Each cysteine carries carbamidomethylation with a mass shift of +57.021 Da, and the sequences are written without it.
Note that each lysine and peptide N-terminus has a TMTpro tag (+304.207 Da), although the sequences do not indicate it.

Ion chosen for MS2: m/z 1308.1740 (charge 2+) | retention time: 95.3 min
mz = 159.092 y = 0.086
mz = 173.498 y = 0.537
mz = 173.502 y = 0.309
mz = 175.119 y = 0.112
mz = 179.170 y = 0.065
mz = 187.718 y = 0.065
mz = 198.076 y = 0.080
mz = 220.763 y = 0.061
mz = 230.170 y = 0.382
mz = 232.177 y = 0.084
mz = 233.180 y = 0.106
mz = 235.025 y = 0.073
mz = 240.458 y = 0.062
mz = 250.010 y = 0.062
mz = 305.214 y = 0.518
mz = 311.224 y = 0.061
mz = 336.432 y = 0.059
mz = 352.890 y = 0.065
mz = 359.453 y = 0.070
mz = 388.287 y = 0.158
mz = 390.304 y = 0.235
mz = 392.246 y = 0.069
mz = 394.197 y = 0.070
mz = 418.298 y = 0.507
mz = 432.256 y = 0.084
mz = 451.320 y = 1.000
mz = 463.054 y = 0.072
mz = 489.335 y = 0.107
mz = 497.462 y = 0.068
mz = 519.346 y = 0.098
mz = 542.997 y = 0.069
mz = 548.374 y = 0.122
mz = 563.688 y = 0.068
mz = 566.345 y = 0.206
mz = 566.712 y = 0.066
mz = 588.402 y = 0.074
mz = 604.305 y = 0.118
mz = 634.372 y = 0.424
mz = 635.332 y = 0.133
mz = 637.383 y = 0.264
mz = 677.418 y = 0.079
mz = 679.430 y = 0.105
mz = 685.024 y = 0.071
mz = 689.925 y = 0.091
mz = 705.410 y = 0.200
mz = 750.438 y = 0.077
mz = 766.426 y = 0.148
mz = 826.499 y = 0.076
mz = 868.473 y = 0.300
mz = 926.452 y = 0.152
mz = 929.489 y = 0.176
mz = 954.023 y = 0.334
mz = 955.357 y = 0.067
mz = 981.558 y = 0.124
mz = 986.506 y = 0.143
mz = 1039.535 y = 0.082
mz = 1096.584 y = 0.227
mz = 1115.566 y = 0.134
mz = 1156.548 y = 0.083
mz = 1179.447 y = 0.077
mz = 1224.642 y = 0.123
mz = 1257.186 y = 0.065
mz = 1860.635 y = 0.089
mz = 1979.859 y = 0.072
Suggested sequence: ITDAYLDQYLWYEADK (99%)
Chemical formula: C110[13C]14H181N21[15N]4O36
Precursor mass error: -4.5 ppm
Share of listed intensity explained: 49%
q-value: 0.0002
Protein match: Pre-mRNA-processing-splicing factor 8 (Prpf8, G3V6H2)
Location: 917-932
Peaks accounted for:
mz = 159.092 y = 0.086 ion = W immonium
mz = 173.498 y = 0.537 ion = n/a
mz = 173.502 y = 0.309 ion = n/a
mz = 175.119 y = 0.112 ion = n/a
mz = 179.170 y = 0.065 ion = n/a
mz = 187.718 y = 0.065 ion = n/a
mz = 198.076 y = 0.080 ion = n/a
mz = 220.763 y = 0.061 ion = n/a
mz = 230.170 y = 0.382 ion = n/a
mz = 232.177 y = 0.084 ion = n/a
mz = 233.180 y = 0.106 ion = n/a
mz = 235.025 y = 0.073 ion = n/a
mz = 240.458 y = 0.062 ion = n/a
mz = 250.010 y = 0.062 ion = n/a
mz = 305.214 y = 0.518 ion = cleaved tag
mz = 311.224 y = 0.061 ion = n/a
mz = 336.432 y = 0.059 ion = n/a
mz = 352.890 y = 0.065 ion = n/a
mz = 359.453 y = 0.070 ion = n/a
mz = 388.287 y = 0.158 ion = n/a
mz = 390.304 y = 0.235 ion = a1
mz = 392.246 y = 0.069 ion = n/a
mz = 394.197 y = 0.070 ion = n/a
mz = 418.298 y = 0.507 ion = b1
mz = 432.256 y = 0.084 ion = n/a
mz = 451.320 y = 1.000 ion = y1
mz = 463.054 y = 0.072 ion = n/a
mz = 489.335 y = 0.107 ion = n/a
mz = 497.462 y = 0.068 ion = n/a
mz = 519.346 y = 0.098 ion = b2
mz = 542.997 y = 0.069 ion = n/a
mz = 548.374 y = 0.122 ion = n/a
mz = 563.688 y = 0.068 ion = n/a
mz = 566.345 y = 0.206 ion = y2
mz = 566.712 y = 0.066 ion = n/a
mz = 588.402 y = 0.074 ion = n/a
mz = 604.305 y = 0.118 ion = n/a
mz = 634.372 y = 0.424 ion = b3
mz = 635.332 y = 0.133 ion = n/a
mz = 637.383 y = 0.264 ion = y3
mz = 677.418 y = 0.079 ion = a4
mz = 679.430 y = 0.105 ion = n/a
mz = 685.024 y = 0.071 ion = n/a
mz = 689.925 y = 0.091 ion = n/a
mz = 705.410 y = 0.200 ion = b4
mz = 750.438 y = 0.077 ion = n/a
mz = 766.426 y = 0.148 ion = y4
mz = 826.499 y = 0.076 ion = n/a
mz = 868.473 y = 0.300 ion = b5
mz = 926.452 y = 0.152 ion = n/a
mz = 929.489 y = 0.176 ion = y5
mz = 954.023 y = 0.334 ion = n/a
mz = 955.357 y = 0.067 ion = n/a
mz = 981.558 y = 0.124 ion = b6
mz = 986.506 y = 0.143 ion = n/a
mz = 1039.535 y = 0.082 ion = n/a
mz = 1096.584 y = 0.227 ion = b7
mz = 1115.566 y = 0.134 ion = y6
mz = 1156.548 y = 0.083 ion = n/a
mz = 1179.447 y = 0.077 ion = n/a
mz = 1224.642 y = 0.123 ion = b8
mz = 1257.186 y = 0.065 ion = n/a
mz = 1860.635 y = 0.089 ion = n/a
mz = 1979.859 y = 0.072 ion = n/a

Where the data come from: Sample source (organism): Rattus norvegicus. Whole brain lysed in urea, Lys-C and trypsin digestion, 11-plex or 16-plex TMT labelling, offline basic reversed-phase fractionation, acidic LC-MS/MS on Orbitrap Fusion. Sample details: material: whole brain. The digesting enzyme was trypsin. Mass spectrometer: Orbitrap Fusion. Fragmentation method: HCD.